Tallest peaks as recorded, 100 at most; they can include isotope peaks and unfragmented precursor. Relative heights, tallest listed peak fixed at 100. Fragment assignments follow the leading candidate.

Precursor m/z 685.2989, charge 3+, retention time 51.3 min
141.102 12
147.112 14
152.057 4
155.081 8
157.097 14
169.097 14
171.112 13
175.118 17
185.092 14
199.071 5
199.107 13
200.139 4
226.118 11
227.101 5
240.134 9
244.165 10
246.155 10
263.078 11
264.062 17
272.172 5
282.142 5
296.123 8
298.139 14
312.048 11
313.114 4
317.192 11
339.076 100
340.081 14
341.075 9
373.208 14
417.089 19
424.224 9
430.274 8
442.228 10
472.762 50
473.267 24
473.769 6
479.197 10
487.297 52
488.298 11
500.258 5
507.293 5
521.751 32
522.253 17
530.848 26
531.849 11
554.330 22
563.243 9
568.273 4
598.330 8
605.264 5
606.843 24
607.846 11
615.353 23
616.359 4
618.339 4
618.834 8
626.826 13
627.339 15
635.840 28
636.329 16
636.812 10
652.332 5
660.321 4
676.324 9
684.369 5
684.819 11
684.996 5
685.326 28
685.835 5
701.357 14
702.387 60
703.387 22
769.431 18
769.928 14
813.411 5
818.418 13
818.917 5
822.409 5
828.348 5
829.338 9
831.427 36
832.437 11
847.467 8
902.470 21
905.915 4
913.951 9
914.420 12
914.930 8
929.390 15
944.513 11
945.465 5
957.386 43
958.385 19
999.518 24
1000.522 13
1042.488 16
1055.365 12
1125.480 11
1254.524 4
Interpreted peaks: y7 = 702.39; y5 = 487.30; b9-H3PO4 = 957.39; y8 = 831.43; y10 = 999.52; y6 = 615.35; y7 13C = 703.39; y9 = 902.47; b9-H3PO4 13C = 958.39; y1 = 175.12; internal-EPA = 298.14; y10 13C = 1000.52; b9 = 1055.37; y17-H3PO4^2 = 914.42; y3 = 317.19; b11-H3PO4 = 1125.48; y8 13C = 832.44; y5 13C = 488.30; b9-H3PO4^2 = 479.20; y2 = 246.16; b11-H3PO4^2 = 563.24; y6-NH3 = 598.33; y4 = 430.27; y10^2 = 500.26; b8-H3PO4 = 828.35; y8-H2O = 813.41; b12-H3PO4 = 1254.52; b4-H3PO4 = 313.11; y6 13C = 616.36
Peptide matches: {"GAS[Phospho]DTEREEPAESQGLAAR": "85%", "GASDT[Phospho]EREEPAESQGLAAR": "15%"}
The peaks do not settle the modification site.
Calculated monoisotopic mass: 2052.8750 Da
Share of listed intensity explained: 34%
Backbone bonds with an ion: 10 of 18
Measured neutral mass: 2052.875 Da

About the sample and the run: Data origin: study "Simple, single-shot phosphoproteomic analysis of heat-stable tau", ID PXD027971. The study covers Macaca mulatta and Rattus norvegicus. Conditions of this sample: material: dorsolateral prefrontal cortex; time: 7 years of age; age group: young; extract: heat-stable fraction, TiO2 phosphopeptide enrichment. Protease: trypsin. These spectra were measured on Q Exactive.